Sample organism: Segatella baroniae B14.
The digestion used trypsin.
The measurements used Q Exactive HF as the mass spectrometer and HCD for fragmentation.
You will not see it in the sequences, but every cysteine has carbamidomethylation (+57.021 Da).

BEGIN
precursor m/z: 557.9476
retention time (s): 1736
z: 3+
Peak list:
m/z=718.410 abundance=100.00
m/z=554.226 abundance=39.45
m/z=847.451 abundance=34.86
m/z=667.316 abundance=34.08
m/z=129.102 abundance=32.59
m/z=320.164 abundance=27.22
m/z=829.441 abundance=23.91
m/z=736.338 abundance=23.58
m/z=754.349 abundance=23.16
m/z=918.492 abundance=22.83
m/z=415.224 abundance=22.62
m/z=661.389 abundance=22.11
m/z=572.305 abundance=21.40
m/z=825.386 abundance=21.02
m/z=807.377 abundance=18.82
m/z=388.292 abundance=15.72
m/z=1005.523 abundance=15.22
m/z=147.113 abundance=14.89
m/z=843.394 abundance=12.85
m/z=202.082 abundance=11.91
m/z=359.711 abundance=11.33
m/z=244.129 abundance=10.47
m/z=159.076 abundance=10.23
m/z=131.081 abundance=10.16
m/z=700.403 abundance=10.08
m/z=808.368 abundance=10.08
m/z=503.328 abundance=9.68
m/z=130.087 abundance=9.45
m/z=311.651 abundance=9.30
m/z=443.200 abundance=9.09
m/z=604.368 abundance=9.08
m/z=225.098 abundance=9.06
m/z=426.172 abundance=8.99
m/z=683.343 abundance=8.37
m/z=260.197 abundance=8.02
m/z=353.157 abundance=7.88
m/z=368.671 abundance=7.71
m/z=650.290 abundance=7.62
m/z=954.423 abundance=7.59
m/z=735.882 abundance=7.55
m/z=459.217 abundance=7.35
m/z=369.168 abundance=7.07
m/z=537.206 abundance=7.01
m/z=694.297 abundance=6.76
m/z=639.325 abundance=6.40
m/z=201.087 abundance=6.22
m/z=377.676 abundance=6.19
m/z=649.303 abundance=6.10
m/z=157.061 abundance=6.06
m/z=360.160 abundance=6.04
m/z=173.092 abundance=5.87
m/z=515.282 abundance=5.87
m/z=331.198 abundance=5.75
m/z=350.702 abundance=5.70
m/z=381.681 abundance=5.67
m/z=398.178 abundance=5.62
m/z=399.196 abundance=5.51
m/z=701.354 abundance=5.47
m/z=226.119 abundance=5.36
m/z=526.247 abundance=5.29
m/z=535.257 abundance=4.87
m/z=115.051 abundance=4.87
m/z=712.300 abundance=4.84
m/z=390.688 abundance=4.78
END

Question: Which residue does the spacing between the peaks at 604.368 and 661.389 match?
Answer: Delta = 57.021; match: glycine (G) (residue mass 57.021).

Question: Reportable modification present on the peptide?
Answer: No, none.

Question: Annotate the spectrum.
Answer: 115.051 = internal-GG | 129.102 = y1-H2O | 130.087 = y1-NH3 | 131.081 = internal-SA-CO | 147.113 = y1 | 159.076 = internal-SA | 173.092 = internal-AE-CO | 201.087 = internal-AE | 202.082 = b2 | 225.098 = internal-SH | 244.129 = internal-DK | 260.197 = y2 | 331.198 = y6(2+) | 350.702 = y7-H2O(2+) | 353.157 = internal-SHQ | 359.711 = y7(2+) | 368.671 = b7-H2O(2+) | 369.168 = b7-NH3(2+) | 377.676 = b7(2+) | 388.292 = y3 | 398.178 = a4 | 415.224 = y8-H2O(2+) | 426.172 = b4 | 537.206 = b5-NH3 | 604.368 = y5 | 639.325 = a6 | 649.303 = b6-H2O | 650.290 = b6-NH3 | 661.389 = y6 | 667.316 = b6 | 700.403 = y7-H2O | 718.410 = y7 | 735.882 = y14(2+) | 736.338 = b7-H2O | 754.349 = b7 | 807.377 = b8-H2O | 825.386 = b8 | 829.441 = y8-H2O | 847.451 = y8 | 918.492 = y9 | 954.423 = b9 | 1005.523 = y10

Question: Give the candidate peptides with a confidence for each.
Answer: SNSHQISAEGGTDKIK (prob. 0.99)

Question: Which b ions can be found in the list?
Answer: b2, b4, b6, b7, b8 and b9.

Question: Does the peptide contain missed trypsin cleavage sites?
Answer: Count: 1. Location: after K14.

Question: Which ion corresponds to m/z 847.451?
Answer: m/z 847.451 corresponds to y8, i.e. the last 8 residues (EGGTDKIK), charge 1+.